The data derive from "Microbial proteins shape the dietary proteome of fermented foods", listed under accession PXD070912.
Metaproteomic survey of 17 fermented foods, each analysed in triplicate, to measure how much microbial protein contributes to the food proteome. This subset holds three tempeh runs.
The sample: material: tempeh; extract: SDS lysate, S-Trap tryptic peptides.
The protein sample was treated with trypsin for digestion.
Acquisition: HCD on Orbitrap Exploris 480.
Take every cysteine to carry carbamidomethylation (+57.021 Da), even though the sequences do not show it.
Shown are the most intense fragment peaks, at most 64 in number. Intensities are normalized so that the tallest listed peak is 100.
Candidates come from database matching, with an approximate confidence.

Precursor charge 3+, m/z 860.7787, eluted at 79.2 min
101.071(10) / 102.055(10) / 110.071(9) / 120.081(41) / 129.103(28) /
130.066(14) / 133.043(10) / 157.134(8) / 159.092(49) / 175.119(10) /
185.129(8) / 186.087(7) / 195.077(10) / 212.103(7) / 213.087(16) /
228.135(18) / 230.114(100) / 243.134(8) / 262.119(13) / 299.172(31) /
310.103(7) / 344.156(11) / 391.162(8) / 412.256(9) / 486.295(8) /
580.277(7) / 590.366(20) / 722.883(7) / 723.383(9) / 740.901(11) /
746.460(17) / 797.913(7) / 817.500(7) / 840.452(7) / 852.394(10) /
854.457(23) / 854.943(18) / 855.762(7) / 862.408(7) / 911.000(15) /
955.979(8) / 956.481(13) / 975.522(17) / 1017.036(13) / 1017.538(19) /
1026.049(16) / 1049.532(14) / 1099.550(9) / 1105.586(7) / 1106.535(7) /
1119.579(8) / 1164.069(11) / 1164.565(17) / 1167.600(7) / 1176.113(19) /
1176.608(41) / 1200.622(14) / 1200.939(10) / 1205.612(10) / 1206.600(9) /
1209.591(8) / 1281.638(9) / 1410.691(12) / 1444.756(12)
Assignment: LNALKPDNRIESEGGLIETWNPN, confident
Theoretical neutral mass: 2579.2980 Da | Precursor error: +6.3 ppm | Explained intensity: 51% | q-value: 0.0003 | Cleavage: one end was not made by the enzyme
Peak labels:
- 102.055: immonium E
- 157.134: int(AL-28)
- 159.092: immonium W
- 185.129: int(AL)
- 186.087: int(NA)
- 212.103: y2-18
- 213.087: y2-17
- 228.135: b2
- 230.114: y2
- 243.134: int(IE)
- 299.172: b3
- 344.156: y3
- 412.256: b4
- 740.901: b13(2+)
- 797.913: b15(2+)
- 854.457: b16(2+)
- 911.000: b17(2+)
- 975.522: b18(2+)
- 1017.036: b19-18(2+)
- 1017.538: b19-17(2+)
- 1026.049: b19(2+)
- 1167.600: b21-17(2+)
- 1176.113: b21(2+)
- 1176.608: b21(2+) 13C